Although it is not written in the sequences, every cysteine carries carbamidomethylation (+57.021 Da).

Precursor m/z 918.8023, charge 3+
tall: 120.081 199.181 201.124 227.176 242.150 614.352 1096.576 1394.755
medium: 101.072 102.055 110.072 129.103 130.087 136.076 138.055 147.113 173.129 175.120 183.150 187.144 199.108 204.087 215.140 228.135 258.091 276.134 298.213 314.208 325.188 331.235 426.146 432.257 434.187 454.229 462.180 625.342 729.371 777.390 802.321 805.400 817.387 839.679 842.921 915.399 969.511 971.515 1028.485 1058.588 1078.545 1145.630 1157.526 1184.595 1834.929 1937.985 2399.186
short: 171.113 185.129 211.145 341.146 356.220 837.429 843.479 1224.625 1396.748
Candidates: {"LLEPCGFPGEGIIFQPTSSVHNLNK": 0.90}
Monoisotopic mass: 2753.3847 Da | Cleavages seen: 8 of 24 | Source protein: Uncharacterized protein (Tb09.160.2650, Q38FD1) | Position in protein: 683-707 | Species: Trypanosoma brucei
Ions assigned:
immonium Q 101.072
immonium E 102.055
immonium H 110.072
immonium F 120.081
y1-H2O 129.103
y1-NH3 130.087
y1 147.113
a2 199.181
b2 227.176
PGEG internal 341.146
b3 356.220
PGEGI internal 454.229
PCGF internal 462.180
y5 625.342
b7 817.387
y18++ 969.511
y10-H2O 1078.545
y10 1096.576
b11 1157.526
y11 1224.625
y18 1937.985
y22 2399.186

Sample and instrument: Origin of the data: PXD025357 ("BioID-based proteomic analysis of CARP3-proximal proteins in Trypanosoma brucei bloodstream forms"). Sample from Trypanosoma brucei. Conditions of this sample: material: cells; time: bloodstream form. Peptides were generated by digestion with trypsin. MS/MS acquired on Q Exactive. The peak lists were processed by MaxQuant, which moves fragments of known charge to their 1+ m/z.